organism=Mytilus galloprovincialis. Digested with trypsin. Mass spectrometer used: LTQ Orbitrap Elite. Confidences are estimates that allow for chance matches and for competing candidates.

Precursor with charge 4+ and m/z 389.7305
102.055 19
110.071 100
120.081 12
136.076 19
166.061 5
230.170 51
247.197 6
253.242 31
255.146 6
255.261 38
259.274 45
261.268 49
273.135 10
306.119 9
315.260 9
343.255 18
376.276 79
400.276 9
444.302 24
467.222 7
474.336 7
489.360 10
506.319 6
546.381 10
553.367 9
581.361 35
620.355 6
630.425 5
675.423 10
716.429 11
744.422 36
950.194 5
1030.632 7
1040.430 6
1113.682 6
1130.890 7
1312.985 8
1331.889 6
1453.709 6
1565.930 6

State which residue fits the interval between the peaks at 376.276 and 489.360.
Between the peaks lies a gap of 113.084, matching leucine or isoleucine (L/I), for which the residue mass is 113.084.

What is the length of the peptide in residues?
Residues: 9.

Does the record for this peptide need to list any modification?
Yes; a TMT 6/10/11-plex tag on the N-terminus and a TMT 6/10/11-plex tag on K9.

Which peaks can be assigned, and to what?
mz,ion
110.071,immonium H
376.276,y1
230.170,whole tag
744.422,b4
581.361,b3
444.302,b2
136.076,immonium Y
102.055,immonium E
343.255,b1
716.429,a4
675.423,y4
546.381,y3
489.360,y2
315.260,a1
553.367,a3

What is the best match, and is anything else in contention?
[TMT6plex]-LTHYHEGLK[TMT6plex]
How sure: secure, 99%

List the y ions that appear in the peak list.
y1, y2, y3 and y4.

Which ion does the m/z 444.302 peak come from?
For m/z 444.302, the assignment is b2: the first 2 residues (LT), charge 1+.

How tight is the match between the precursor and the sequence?
The calculated value is m/z 389.7304, and the resulting error is +0.3 ppm.